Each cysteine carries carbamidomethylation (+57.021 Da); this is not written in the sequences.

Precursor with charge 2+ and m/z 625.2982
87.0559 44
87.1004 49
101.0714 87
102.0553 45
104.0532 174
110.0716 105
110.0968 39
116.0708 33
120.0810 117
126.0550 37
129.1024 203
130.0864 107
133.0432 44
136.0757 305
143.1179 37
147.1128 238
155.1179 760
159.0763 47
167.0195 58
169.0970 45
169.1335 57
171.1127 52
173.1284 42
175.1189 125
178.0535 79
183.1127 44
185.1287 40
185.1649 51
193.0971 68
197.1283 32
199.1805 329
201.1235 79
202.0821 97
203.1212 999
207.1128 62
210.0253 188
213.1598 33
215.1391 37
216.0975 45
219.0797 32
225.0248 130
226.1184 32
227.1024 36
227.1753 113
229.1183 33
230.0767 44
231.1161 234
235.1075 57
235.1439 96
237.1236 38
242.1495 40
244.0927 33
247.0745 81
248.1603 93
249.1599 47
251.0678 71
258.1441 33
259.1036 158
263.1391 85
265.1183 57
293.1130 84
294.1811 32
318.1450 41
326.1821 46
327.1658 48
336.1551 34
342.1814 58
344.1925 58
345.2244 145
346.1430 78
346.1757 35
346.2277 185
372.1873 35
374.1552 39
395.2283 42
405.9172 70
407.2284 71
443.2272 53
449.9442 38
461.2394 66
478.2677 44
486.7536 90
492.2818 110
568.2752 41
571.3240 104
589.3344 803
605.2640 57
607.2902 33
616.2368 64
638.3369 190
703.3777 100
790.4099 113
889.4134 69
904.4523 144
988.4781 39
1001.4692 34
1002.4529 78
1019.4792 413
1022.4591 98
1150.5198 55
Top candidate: VMDNSNPPFTK [firm, 99%]
Elemental formula: C54H84N14O18S; Bond coverage: 10 of 10; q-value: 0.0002; Protein match: Acyl-CoA synthetase short-chain family member 3, mitochondrial (PLOB_00035979, A0ABN8P410); Organism: Porites lobata; Measured neutral mass: 1248.582 Da; Residues whose order the peaks leave open: none
Fragment ions: y1 (147.1128), y2 (248.1603), y3 (395.2283), y4 (492.2818), y5 (589.3344), y6 (703.3777), y7 (790.4099), y8 (904.4523), y9 (1019.4792), y10 (1150.5198), b2 (231.1161), b3 (346.1430), y1-H2O (129.1024), y1-NH3 (130.0864), y5-H2O (571.3240), y9-H2O (1001.4692), a2 (203.1212), a3 (318.1450), internal PPF (342.1814), internal PFT (346.1757), internal PPFT (443.2272), immonium N (87.0559), immonium M (104.0532), immonium F (120.0810)

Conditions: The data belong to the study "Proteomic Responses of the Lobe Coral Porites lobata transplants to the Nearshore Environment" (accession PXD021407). Sample origin: Porites lobata. Reciprocal transplant experiment with lobe coral colonies from a polluted nearshore site and a less polluted offshore site, testing whether the populations are locally adapted. Fragments of three colonies per population were back- or cross-transplanted for 30 days (4 origin-by-site treatments) and the coral host proteome was compared. Digestion enzyme: trypsin. Instrument = Q Exactive; fragmentation = HCD.